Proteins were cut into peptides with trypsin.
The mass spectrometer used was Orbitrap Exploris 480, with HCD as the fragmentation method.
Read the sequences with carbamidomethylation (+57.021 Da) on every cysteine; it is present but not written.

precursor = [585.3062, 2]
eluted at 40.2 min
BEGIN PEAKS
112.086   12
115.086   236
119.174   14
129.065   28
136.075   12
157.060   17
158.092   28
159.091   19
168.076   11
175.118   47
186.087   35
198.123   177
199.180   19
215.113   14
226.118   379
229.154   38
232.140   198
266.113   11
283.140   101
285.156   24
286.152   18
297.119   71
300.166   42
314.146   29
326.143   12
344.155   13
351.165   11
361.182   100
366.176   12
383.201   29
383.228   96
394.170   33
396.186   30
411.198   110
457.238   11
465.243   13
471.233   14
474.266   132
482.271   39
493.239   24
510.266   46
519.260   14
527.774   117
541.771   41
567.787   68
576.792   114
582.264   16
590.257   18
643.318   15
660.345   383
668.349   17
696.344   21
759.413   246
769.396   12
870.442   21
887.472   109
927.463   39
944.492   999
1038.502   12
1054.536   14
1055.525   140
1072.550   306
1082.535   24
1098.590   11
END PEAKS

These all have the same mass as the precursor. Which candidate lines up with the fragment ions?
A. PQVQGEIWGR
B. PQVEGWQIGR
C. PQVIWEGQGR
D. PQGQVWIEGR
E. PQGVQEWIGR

Selected: D, PQGQVWIEGR.

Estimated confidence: almost certain, 99%
Matched peaks:
ion	m/z
imm R-NH3	112.086
y1-NH3	158.092
imm W	159.091
y1	175.118
int. QG	186.087
a2	198.123
y2-NH3	215.113
b2	226.118
y2	232.140
b3-NH3	266.113
b3	283.140
int. GQV	285.156
int. VW	286.152
int. QGQ	314.146
y3-NH3	344.155
y3	361.182
a4	383.201
b4-NH3	394.170
b4	411.198
y4-NH3	457.238
int. GQVW	471.233
y4	474.266
a5	482.271
b5-NH3	493.239
b5	510.266
y9-H2O^2	527.774
precursor-NH3^2	576.792
y5-NH3	643.318
y5	660.345
a6	668.349
b6	696.344
y6	759.413
y7-NH3	870.442
y7	887.472
y8-NH3	927.463
y8	944.492
y9-H2O	1054.536
y9-NH3	1055.525
y9	1072.550